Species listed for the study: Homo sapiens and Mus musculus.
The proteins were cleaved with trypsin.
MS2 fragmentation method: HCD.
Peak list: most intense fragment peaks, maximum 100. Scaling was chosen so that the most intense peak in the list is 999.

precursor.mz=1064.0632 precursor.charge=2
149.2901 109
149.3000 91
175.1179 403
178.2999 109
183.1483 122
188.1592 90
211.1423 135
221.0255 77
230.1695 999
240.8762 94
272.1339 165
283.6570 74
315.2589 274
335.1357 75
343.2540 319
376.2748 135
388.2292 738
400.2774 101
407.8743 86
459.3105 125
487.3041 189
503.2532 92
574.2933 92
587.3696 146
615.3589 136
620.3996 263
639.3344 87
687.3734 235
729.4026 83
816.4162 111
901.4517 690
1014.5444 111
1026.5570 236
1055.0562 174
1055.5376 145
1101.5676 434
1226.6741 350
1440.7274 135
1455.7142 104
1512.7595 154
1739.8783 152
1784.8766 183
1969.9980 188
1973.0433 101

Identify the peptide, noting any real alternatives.
(+229.16)-LGSQGGGDLSPLELADVNR (almost certain)

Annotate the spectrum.
- y1, 175.1179
- int. PL-28, 183.1483
- int. PL, 211.1423
- intact tag, 230.1695
- y2-17, 272.1339
- a1, 315.2589
- b1, 343.2540
- y3, 388.2292
- b2, 400.2774
- a3, 459.3105
- b3, 487.3041
- y4, 503.2532
- y5, 574.2933
- a4, 587.3696
- b4, 615.3589
- int. PLELAD, 639.3344
- y6, 687.3734
- b6, 729.4026
- y7, 816.4162
- b8, 901.4517
- b9, 1014.5444
- y9, 1026.5570
- p-18(2+), 1055.0562
- p-17(2+), 1055.5376
- b10, 1101.5676
- y11, 1226.6741
- b13, 1440.7274
- y14, 1455.7142
- y15, 1512.7595
- b16, 1739.8783
- y18, 1784.8766

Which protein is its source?
Protein FAM234B (Fam234b, Q8BYI8, Mus musculus), residues 141 to 159.